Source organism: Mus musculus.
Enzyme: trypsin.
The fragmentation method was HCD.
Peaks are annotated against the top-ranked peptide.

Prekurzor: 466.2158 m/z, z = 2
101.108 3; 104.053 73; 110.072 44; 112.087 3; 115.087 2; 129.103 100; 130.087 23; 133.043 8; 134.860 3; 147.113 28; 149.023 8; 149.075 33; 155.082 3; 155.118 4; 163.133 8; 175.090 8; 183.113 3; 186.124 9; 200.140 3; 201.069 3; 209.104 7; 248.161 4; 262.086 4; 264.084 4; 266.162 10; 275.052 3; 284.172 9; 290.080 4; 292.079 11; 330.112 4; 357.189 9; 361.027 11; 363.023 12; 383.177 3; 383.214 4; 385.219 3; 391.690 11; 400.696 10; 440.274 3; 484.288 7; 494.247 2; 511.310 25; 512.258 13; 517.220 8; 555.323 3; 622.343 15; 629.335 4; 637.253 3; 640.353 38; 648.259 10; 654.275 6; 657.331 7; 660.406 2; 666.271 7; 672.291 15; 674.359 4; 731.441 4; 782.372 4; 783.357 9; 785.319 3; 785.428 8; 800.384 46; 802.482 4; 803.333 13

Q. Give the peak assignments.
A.
m/z 101.108: Imm-K
m/z 104.053: Imm-M
m/z 110.072: Imm-H
m/z 112.087: Imm-R-NH3
m/z 129.103: y1-H2O+
m/z 130.087: y1-NH3+
m/z 133.043: Imm-C(cam)
m/z 147.113: y1+
m/z 262.086: int C[Carbamidomethyl]E-CO
m/z 264.084: a2+
m/z 266.162: y2-H2O+
m/z 284.172: y2+
m/z 290.080: int C[Carbamidomethyl]E
m/z 292.079: b2+
m/z 357.189: int EAR
m/z 391.690: y6-H2O++
m/z 400.696: y6++
m/z 440.274: y3+
m/z 494.247: int EARH
m/z 511.310: y4+
m/z 517.220: int C[Carbamidomethyl]EAR
m/z 622.343: y5-H2O+
m/z 640.353: y5+
m/z 648.259: b5+
m/z 782.372: y6-H2O+
m/z 783.357: y6-NH3+
m/z 785.319: b6+
m/z 800.384: y6+

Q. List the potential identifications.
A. MC[Carbamidomethyl]EARHK
Probability: 0.99
Next best: nothing close

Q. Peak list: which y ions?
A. y1, y2, y3, y4, y5 and y6.

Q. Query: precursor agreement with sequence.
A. The calculated m/z equals 466.2155; accordingly, the error equals +0.7 ppm.